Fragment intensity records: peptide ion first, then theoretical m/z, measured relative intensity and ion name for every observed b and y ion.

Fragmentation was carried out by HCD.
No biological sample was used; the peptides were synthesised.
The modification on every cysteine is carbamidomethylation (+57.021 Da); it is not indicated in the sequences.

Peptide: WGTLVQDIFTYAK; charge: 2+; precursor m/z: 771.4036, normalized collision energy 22
mz 985.499 intens 100.00 "y8+"
mz 1084.567 intens 66.02 "y9+"
mz 557.308 intens 43.99 "b5+"
mz 857.440 intens 32.01 "y7+"
mz 345.156 intens 30.00 "b3+"
mz 629.329 intens 30.00 "y5+"
mz 218.150 intens 28.00 "y2+"
mz 482.261 intens 24.00 "y4+"
mz 1197.651 intens 23.00 "y10+"
mz 381.213 intens 22.00 "y3+"
mz 458.240 intens 22.00 "b4+"
mz 649.853 intens 15.00 "y11++"
mz 742.413 intens 15.00 "y6+"
mz 244.108 intens 13.00 "b2+"
mz 147.113 intens 12.00 "y1+"
mz 685.367 intens 11.00 "b6+"
mz 1355.721 intens 11.00 "y12+"
mz 1298.699 intens 10.00 "y11+"
mz 800.394 intens 6.00 "b7+"
mz 913.478 intens 6.00 "b8+"
mz 1060.546 intens 6.00 "b9+"
mz 1395.694 intens 6.00 "b12+"
mz 1324.657 intens 5.00 "b11+"
mz 1161.594 intens 4.00 "b10+"

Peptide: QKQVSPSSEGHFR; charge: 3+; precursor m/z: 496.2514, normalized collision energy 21
mz 458.717 intens 100.00 "y8++"
mz 502.233 intens 71.44 "y9++"
mz 615.797 intens 57.13 "y11++"
mz 551.767 intens 42.85 "y10++"
mz 516.268 intens 28.56 "y4+"
mz 732.342 intens 14.28 "y6+"
mz 916.427 intens 14.28 "y8+"

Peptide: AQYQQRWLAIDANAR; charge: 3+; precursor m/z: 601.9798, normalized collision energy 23
mz 802.918 intens 100.00 "y13++"
mz 730.384 intens 40.99 "y7+"
mz 546.263 intens 26.00 "y5+"
mz 200.103 intens 25.00 "b2+"
mz 659.347 intens 24.00 "y6+"
mz 721.387 intens 18.99 "y12++"
mz 573.296 intens 17.00 "b9++"
mz 537.778 intens 16.00 "b8++"
mz 657.357 intens 11.00 "y11++"
mz 431.236 intens 9.00 "y4+"
mz 481.236 intens 9.00 "b7++"
mz 593.328 intens 7.00 "y10++"
mz 843.468 intens 6.00 "y8+"
mz 330.177 intens 4.00 "y6++"
mz 363.166 intens 4.00 "b3+"
mz 775.385 intens 4.00 "b6+"
mz 1145.585 intens 4.00 "b9+"
mz 629.838 intens 3.00 "b10++"
mz 961.464 intens 3.00 "b7+"
mz 1074.548 intens 3.00 "b8+"
mz 360.199 intens 2.00 "y3+"
mz 388.196 intens 2.00 "b6++"
mz 515.277 intens 2.00 "y9++"
mz 365.696 intens 1.00 "y7++"
mz 687.352 intens 1.00 "b11++"
mz 1029.548 intens 1.00 "y9+"

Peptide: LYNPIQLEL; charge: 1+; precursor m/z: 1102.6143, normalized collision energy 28
mz 712.424 intens 100.00 "y6+"
mz 729.393 intens 64.99 "b6+"
mz 391.198 intens 60.99 "b3+"
mz 842.477 intens 54.98 "b7+"
mz 488.250 intens 40.99 "b4+"
mz 601.334 intens 32.01 "b5+"
mz 502.287 intens 28.00 "y4+"
mz 971.520 intens 24.00 "b8+"
mz 826.467 intens 18.99 "y7+"
mz 277.155 intens 16.00 "b2+"
mz 261.145 intens 3.00 "y2+"
mz 374.229 intens 2.00 "y3+"

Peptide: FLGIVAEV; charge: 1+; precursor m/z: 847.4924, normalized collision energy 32
mz 318.181 intens 100.00 "b3+"
mz 261.160 intens 40.99 "b2+"
mz 431.265 intens 23.00 "b4+"
mz 247.129 intens 4.00 "y2+"
mz 530.334 intens 4.00 "b5+"
mz 601.371 intens 2.00 "b6+"
mz 730.413 intens 1.00 "b7+"

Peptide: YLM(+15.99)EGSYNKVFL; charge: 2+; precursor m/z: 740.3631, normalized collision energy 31
mz 279.170 intens 100.00 "y2+"
mz 277.155 intens 40.99 "b2+"
mz 1201.556 intens 34.01 "b10+"
mz 424.190 intens 29.00 "b3+"
mz 1056.536 intens 26.00 "y9+"
mz 927.493 intens 21.00 "y8+"
mz 1102.487 intens 15.00 "b9+"
mz 974.392 intens 12.00 "b8+"
mz 132.102 intens 11.00 "y1+"
mz 620.377 intens 9.00 "y5+"
mz 697.286 intens 9.00 "b6+"
mz 506.334 intens 8.00 "y4+"
mz 551.747 intens 7.00 "b9++"
mz 783.440 intens 6.00 "y6+"
mz 860.349 intens 6.00 "b7+"

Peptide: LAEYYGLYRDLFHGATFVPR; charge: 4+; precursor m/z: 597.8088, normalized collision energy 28
mz 735.369 intens 100.00 "y18+++"
mz 759.048 intens 73.00 "y19+++"
mz 185.128 intens 35.01 "b2+"
mz 692.355 intens 34.01 "y17+++"
mz 747.415 intens 25.00 "y7+"
mz 638.000 intens 18.99 "y16+++"
mz 442.741 intens 18.01 "y8++"
mz 583.646 intens 11.00 "y15+++"
mz 874.965 intens 10.00 "y15++"
mz 956.497 intens 9.00 "y16++"
mz 619.356 intens 8.00 "y5+"
mz 175.119 intens 6.00 "y1+"
mz 314.171 intens 6.00 "b3+"
mz 690.393 intens 6.00 "y6+"
mz 572.817 intens 5.00 "y10++"
mz 884.474 intens 5.00 "y8+"
mz 516.275 intens 4.00 "y9++"
mz 789.912 intens 4.00 "y13++"
mz 752.877 intens 3.00 "b12++"
mz 272.172 intens 2.00 "y2+"
mz 518.309 intens 2.00 "y4+"

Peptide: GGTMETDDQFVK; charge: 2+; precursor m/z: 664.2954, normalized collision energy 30
mz 981.452 intens 100.00 "y8+"
mz 852.410 intens 96.00 "y7+"
mz 216.098 intens 50.00 "b3+"
mz 147.113 intens 30.00 "y1+"
mz 1112.493 intens 27.00 "y9+"
mz 751.362 intens 26.00 "y6+"
mz 636.335 intens 16.00 "y5+"
mz 393.250 intens 15.00 "y3+"
mz 521.308 intens 15.00 "y4+"
mz 246.181 intens 12.00 "y2+"
mz 347.138 intens 5.00 "b4+"
mz 476.181 intens 4.00 "b5+"
mz 556.750 intens 4.00 "y9++"

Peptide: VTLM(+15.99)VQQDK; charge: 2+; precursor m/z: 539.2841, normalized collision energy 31
mz 764.361 intens 100.00 "y6+"
mz 877.445 intens 97.02 "y7+"
mz 439.226 intens 71.00 "y7++"
mz 617.325 intens 68.99 "y5+"
mz 201.123 intens 50.98 "b2+"
mz 978.492 intens 48.00 "y8+"
mz 489.750 intens 34.01 "y8++"
mz 518.257 intens 32.01 "y4+"
mz 262.140 intens 16.00 "y2+"
mz 390.198 intens 16.00 "y3+"
mz 461.243 intens 16.00 "b4+"
mz 147.113 intens 11.00 "y1+"
mz 382.684 intens 10.00 "y6++"
mz 314.207 intens 5.00 "b3+"

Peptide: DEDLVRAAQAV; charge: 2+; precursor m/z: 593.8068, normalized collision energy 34
mz 245.077 intens 100.00 "b2+"
mz 360.104 intens 87.35 "b3+"
mz 998.490 intens 66.65 "b9+"
mz 189.123 intens 59.77 "y2+"
mz 942.537 intens 58.64 "y9+"
mz 870.432 intens 57.47 "b8+"
mz 714.426 intens 56.30 "y7+"
mz 615.357 intens 52.88 "y6+"
mz 118.086 intens 42.53 "y1+"
mz 728.357 intens 25.29 "b6+"
mz 799.394 intens 22.99 "b7+"
mz 827.510 intens 22.99 "y8+"
mz 1069.527 intens 18.40 "b10+"
mz 473.188 intens 16.09 "b4+"
mz 400.201 intens 9.20 "b7++"
mz 317.182 intens 6.90 "y3+"

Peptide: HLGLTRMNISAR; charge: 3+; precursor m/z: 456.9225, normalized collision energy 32
mz 559.809 intens 100.00 "y10++"
mz 616.351 intens 72.02 "y11++"
mz 560.315 intens 56.01 "y5+"
mz 251.150 intens 21.00 "b2+"
mz 175.119 intens 15.00 "y1+"
mz 691.356 intens 6.00 "y6+"
mz 531.298 intens 5.00 "y9++"
mz 333.188 intens 4.00 "y3+"
mz 421.256 intens 2.00 "b4+"
mz 446.272 intens 2.00 "y4+"
mz 462.248 intens 2.00 "b8++"
mz 474.756 intens 2.00 "y8++"
mz 246.156 intens 1.00 "y2+"
mz 308.172 intens 1.00 "b3+"

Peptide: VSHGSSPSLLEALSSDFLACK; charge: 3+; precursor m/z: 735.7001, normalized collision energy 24
mz 927.424 intens 100.00 "y8+"
mz 583.296 intens 83.98 "b12++"
mz 547.777 intens 71.00 "b11++"
mz 840.392 intens 48.00 "y7+"
mz 1040.508 intens 34.01 "y9+"
mz 483.256 intens 31.01 "b10++"
mz 378.181 intens 30.00 "y3+"
mz 852.421 intens 29.00 "b9+"
mz 307.143 intens 23.00 "y2+"
mz 1165.585 intens 22.00 "b12+"
mz 639.838 intens 21.00 "b13++"
mz 1111.545 intens 21.00 "y10+"
mz 753.360 intens 20.00 "y6+"
mz 683.354 intens 15.00 "b14++"
mz 965.505 intens 14.00 "b10+"
mz 426.714 intens 13.00 "b9++"
mz 1094.548 intens 12.00 "b11+"
mz 638.333 intens 11.00 "y5+"
mz 1240.588 intens 11.00 "y11+"
mz 491.265 intens 10.00 "y4+"
mz 147.113 intens 9.00 "y1+"
mz 784.384 intens 7.00 "b16++"
mz 739.337 intens 6.00 "b8+"
mz 857.918 intens 6.00 "b17++"
mz 520.758 intens 5.00 "y9++"
mz 555.252 intens 5.00 "b6+"
mz 914.460 intens 4.00 "b18++"
mz 620.798 intens 3.00 "y11++"
mz 1278.669 intens 3.00 "b13+"
mz 677.340 intens 2.00 "y12++"
mz 941.467 intens 2.00 "y18++"
mz 949.978 intens 2.00 "b19++"
mz 1353.672 intens 2.00 "y12+"
mz 468.220 intens 1.00 "b5+"
mz 556.276 intens 1.00 "y10++"
mz 1053.512 intens 1.00 "y20++"

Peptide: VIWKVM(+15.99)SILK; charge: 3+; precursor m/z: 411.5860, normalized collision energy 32
mz 706.417 intens 100.00 "y6+"
mz 147.113 intens 58.01 "y1+"
mz 834.512 intens 50.98 "y7+"
mz 510.799 intens 37.01 "y8++"
mz 260.197 intens 35.01 "y2+"
mz 417.760 intens 31.01 "y7++"
mz 607.348 intens 24.00 "y5+"
mz 213.160 intens 21.00 "b2+"
mz 460.313 intens 17.00 "y4+"
mz 373.281 intens 6.00 "y3+"
mz 1020.591 intens 5.00 "y8+"
mz 567.341 intens 4.00 "y9++"
mz 527.334 intens 3.00 "b4+"
mz 626.402 intens 1.00 "b5+"

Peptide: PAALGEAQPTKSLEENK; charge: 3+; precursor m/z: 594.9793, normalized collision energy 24
mz 807.920 intens 100.00 "y15++"
mz 715.860 intens 81.84 "y13++"
mz 843.439 intens 45.46 "y16++"
mz 772.402 intens 36.35 "y14++"
mz 169.097 intens 27.27 "b2+"
mz 240.134 intens 27.27 "b3+"
mz 353.218 intens 18.18 "b4+"
mz 523.280 intens 18.18 "y9++"
mz 622.828 intens 18.18 "y11++"
mz 261.156 intens 9.09 "y2+"
mz 539.282 intens 9.09 "b6+"
mz 738.378 intens 9.09 "b8+"
mz 1045.552 intens 9.09 "y9+"